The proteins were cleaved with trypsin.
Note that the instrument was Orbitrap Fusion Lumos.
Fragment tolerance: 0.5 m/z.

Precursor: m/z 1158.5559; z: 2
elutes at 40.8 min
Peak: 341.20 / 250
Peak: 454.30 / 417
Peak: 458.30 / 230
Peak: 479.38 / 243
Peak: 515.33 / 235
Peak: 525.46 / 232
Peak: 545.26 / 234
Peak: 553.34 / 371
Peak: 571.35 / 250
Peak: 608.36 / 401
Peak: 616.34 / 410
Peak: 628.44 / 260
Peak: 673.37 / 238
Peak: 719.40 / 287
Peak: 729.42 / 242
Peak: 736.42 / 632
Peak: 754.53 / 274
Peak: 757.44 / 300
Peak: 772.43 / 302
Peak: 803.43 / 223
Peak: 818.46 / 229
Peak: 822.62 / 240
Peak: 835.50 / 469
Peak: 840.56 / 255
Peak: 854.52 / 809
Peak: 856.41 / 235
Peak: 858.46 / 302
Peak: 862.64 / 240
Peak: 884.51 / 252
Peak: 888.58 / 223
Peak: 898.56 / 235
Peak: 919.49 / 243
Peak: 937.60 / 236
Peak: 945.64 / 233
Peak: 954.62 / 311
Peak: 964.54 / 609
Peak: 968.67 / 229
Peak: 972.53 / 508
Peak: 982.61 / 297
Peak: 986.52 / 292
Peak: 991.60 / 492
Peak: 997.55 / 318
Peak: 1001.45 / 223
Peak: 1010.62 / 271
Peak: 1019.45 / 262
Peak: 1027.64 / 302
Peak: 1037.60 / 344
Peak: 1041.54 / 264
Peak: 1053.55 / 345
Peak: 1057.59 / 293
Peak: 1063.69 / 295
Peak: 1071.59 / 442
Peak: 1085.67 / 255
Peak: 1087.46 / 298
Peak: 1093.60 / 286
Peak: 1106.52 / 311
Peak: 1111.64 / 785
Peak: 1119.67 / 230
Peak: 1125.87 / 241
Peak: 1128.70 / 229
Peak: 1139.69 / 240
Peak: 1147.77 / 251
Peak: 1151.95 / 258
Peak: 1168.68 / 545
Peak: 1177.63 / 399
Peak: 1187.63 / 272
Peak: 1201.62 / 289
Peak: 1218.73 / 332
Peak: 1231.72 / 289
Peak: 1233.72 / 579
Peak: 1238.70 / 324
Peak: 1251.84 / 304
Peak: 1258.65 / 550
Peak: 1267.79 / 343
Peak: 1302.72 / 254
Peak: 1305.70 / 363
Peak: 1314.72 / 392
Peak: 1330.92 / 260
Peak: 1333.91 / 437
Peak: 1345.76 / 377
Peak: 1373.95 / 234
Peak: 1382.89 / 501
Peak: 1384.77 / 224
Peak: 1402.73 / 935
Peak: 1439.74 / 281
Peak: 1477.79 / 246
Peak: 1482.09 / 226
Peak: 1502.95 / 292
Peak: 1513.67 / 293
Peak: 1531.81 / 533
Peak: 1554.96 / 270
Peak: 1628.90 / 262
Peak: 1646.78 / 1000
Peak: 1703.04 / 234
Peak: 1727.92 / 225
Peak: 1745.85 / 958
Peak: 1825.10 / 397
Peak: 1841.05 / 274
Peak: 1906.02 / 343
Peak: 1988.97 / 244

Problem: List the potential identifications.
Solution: DVIGSVVDEGSFFEVQENFAK, probability 99%

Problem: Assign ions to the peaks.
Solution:
| m/z | ion |
|---|---|
| 479.38 | y4 |
| 608.36 | y5 |
| 736.42 | y6 |
| 835.50 | y7 |
| 964.54 | y8 |
| 1111.64 | y9 |
| 1258.65 | y10 |
| 1345.76 | y11 |
| 673.37 | y11²⁺ |
| 1402.73 | y12 |
| 1531.81 | y13 |
| 1646.78 | y14 |
| 1745.85 | y15 |
| 1988.97 | y18 |
| 571.35 | b6 |
| 719.40 | y6-NH3 |
| 818.46 | y7-NH3 |
| 1093.60 | y9-H2O |
| 454.30 | b5-H2O |
| 553.34 | b6-H2O |
| 1187.63 | b12-H2O |
| 757.44 | a8 |

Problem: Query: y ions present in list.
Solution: y4, y5, y6, y7, y8, y9, y10, y11, y12, y13, y14, y15 and y18.